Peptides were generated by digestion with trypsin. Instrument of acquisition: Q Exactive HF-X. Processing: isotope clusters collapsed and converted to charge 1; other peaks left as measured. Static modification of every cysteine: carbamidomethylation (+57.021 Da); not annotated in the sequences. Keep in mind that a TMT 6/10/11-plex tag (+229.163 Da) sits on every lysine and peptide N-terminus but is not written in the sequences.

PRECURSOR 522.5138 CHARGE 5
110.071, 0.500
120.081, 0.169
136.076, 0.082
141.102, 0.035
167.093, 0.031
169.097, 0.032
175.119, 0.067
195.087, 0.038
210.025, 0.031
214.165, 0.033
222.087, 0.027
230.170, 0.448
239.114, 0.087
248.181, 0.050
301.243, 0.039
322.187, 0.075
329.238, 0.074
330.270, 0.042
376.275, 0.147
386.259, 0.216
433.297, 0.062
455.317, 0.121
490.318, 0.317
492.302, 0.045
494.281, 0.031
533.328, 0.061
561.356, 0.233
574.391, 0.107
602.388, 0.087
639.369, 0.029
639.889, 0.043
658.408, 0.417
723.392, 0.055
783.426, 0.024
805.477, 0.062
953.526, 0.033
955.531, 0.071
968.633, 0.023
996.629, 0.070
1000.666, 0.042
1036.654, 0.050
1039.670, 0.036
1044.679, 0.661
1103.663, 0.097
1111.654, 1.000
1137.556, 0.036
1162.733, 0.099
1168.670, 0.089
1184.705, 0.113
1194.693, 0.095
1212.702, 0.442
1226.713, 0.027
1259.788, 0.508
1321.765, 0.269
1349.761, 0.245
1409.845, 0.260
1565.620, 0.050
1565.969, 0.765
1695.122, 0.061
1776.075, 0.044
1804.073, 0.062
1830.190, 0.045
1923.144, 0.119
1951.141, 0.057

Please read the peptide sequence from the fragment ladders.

In neutral form, the 5+ precursor at m/z 522.5138 has a mass of 2607.533 Da.

y ions: C-terminus first, starting mass water plus a proton (19.018):
y1 376.275: +357.257 = K(+229.16)
y2 433.297: +57.022 = G
y3 490.318: +57.021 = G
y4 561.356: +71.038 = A
y5 658.408: +97.052 = P
y6 805.477: +147.069 = F
y7 1162.733: +357.256 = K(+229.16)
y8 1259.788: +97.055 = P
MH+ exceeds the last y ion by 1348.75, corresponding to an unread stretch

b ladder from the N-terminus, baseline proton = 1.007:
b1 329.238: +328.231 = V with the terminal +229.16
b2 492.302: +163.064 = Y
b3 639.369: +147.067 = F
b4 996.629: +357.260 = K(+229.16)
b5 1111.654: +115.025 = D
b6 1212.702: +101.048 = T
b7 1349.761: +137.059 = H
b9 1804.073: +454.312 = a gap that may be K(+229.16) + P (this step gives no order)
b10 1951.141: +147.068 = F

With a calculated mass of 2607.535 Da, VYFKDTHPKFPAGGK is the matched peptide.

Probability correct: 0.99
Identified fragments: 110.071 immonium H, 120.081 immonium F, 136.076 immonium Y, 141.102 int. PA-CO, 169.097 int. PA, 230.170 cleaved tag, 239.114 int. TH, 301.243 a1, 329.238 b1, 376.275 y1, 433.297 y2, 455.317 int. PK, 490.318 y3, 492.302 b2, 561.356 y4, 602.388 int. PKF, 639.369 b3, 658.408 y5, 783.426 int. YFKD, 805.477 y6, 968.633 a4, 996.629 b4, 1111.654 b5, 1162.733 y7, 1184.705 a6, 1194.693 b6-H2O, 1212.702 b6, 1259.788 y8, 1321.765 a7, 1349.761 b7, 1776.075 a9, 1804.073 b9, 1923.144 a10, 1951.141 b10